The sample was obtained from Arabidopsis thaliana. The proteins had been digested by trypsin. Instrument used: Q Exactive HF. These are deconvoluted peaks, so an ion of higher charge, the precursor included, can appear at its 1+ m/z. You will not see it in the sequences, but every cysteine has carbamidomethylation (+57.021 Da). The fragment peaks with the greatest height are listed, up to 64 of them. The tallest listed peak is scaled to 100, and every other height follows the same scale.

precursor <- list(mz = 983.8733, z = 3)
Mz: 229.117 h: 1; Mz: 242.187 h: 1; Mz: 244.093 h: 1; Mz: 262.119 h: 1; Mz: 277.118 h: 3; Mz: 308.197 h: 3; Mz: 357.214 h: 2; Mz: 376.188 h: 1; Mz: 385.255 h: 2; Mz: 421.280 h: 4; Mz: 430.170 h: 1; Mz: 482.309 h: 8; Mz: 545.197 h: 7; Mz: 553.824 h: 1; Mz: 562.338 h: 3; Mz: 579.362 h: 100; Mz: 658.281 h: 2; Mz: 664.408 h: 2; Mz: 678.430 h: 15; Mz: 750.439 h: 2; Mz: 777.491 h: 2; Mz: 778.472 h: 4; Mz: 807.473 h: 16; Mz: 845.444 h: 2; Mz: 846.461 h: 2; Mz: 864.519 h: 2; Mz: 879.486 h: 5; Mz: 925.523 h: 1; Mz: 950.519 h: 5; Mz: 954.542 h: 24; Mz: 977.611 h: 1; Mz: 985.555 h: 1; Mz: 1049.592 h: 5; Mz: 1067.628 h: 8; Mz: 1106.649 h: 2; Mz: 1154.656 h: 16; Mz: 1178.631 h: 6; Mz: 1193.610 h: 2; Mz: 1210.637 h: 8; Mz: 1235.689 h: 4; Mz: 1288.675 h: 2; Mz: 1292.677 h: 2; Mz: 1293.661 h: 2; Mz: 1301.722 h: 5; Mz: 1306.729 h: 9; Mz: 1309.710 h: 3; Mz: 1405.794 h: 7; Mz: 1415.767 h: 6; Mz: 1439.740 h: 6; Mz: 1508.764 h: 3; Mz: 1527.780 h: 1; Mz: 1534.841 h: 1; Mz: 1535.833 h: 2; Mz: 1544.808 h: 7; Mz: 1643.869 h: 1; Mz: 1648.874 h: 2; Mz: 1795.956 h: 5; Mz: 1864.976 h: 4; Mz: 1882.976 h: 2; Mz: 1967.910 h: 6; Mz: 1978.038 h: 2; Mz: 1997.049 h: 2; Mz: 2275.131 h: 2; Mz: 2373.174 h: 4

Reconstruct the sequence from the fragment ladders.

The precursor at m/z 983.8733, charge 3+, has a neutral mass of 2948.598 Da.

Beginning at water plus a proton (19.018), read the y ions from the C-terminus:
y(n) 385.255: +366.237 = a stretch that the mass alone does not identify
y(n) 482.309: +97.054 = P
y(n) 579.362: +97.053 = P
y(n) 678.430: +99.068 = V
y(n) 807.473: +129.043 = E
y(n) 954.542: +147.069 = F
y(n) 1067.628: +113.086 = L/I
y(n) 1154.656: +87.028 = S
y(n) 1301.722: +147.066 = F
y(n) 1415.767: +114.045 = N
y(n) 1544.808: +129.041 = E
y(n) 1643.869: +99.061 = V
What is left from the last y ion to MH+: 1305.74 = a stretch that the mass alone does not identify

b ions read from the N-terminal end; the starting point is a proton (1.007):
b2 229.117: +228.110 = possibly D + L/I, or E + V, or M + P (order not shown)
b3 357.214: +128.097 = K
b(n) 664.408: +307.194 = a stretch that the mass alone does not identify
b(n) 777.491: +113.083 = L/I
b(n) 864.519: +87.028 = S
b(n) 977.611: +113.092 = L/I
b(n) 1106.649: +129.038 = E
b(n) 1235.689: +129.040 = E
b(n) 1306.729: +71.040 = A
b(n) 1405.794: +99.065 = V
b(n) 1534.841: +129.047 = E
b(n) 1648.874: +114.033 = N
b(n) 1795.956: +147.082 = F
b(n) 1882.976: +87.020 = S

Together the steps give [gap 228.110]K[gap 307.194]LSLEEAVENFSLFEVPP[gap 366.237], with each open stretch written as its mass. Mass does not tell L from I, so L stands for either.

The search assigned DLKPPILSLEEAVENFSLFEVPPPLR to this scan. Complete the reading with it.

DL accounts for the 228.110 gap (calc. 228.111).
PPI accounts for the 307.194 gap (calc. 307.190).
PLR accounts for the 366.237 gap (calc. 366.238).
Whole peptide: calculated 2948.590 Da, measured 2948.598.

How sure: 0.99
Fragment matches: b2 (229.12); internal LK (242.19); internal EN (244.09); internal NF (262.12); internal FE (277.12); internal PPI (308.20); b3 (357.21); internal FEV (376.19); y3 (385.26); internal PPIL (421.28); y4 (482.31); b10^2 (553.82); y5-NH3 (562.34); y5 (579.36); b6 (664.41); y6 (678.43); b7 (777.49); y7 (807.47); b8 (864.52); y8 (954.54); b9 (977.61); y9 (1067.63); b10 (1106.65); y10 (1154.66); b11 (1235.69); y23-NH3^2 (1288.68); y11 (1301.72); b12 (1306.73); b13 (1405.79); y12 (1415.77); y13-NH3 (1527.78); b14 (1534.84); b14 M+1 (1535.83); y13 (1544.81); y14 (1643.87); b15 (1648.87); b16 (1795.96); b17-H2O (1864.98); b17 (1882.98); b18-H2O (1978.04)